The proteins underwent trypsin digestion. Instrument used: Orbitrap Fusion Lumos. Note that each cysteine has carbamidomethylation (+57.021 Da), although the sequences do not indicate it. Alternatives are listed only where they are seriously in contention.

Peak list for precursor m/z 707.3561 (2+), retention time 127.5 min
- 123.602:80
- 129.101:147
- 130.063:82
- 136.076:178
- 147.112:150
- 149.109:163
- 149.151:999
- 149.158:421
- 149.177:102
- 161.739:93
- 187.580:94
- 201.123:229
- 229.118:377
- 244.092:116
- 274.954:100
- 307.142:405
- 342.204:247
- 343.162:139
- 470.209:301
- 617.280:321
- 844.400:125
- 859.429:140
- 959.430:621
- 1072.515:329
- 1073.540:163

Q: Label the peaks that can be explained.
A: 147.112 (y1) | 307.142 (y2) | 470.209 (y3) | 617.280 (y4) | 844.400 (y6) | 959.430 (y7) | 1072.515 (y8) | 229.118 (b2) | 342.204 (b3) | 129.101 (y1-H2O) | 201.123 (a2) | 244.092 (int. DQ) | 343.162 (int. DQV) | 136.076 (imm Y)

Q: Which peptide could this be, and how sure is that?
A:
1. LDLLDQVFYCK [0.99]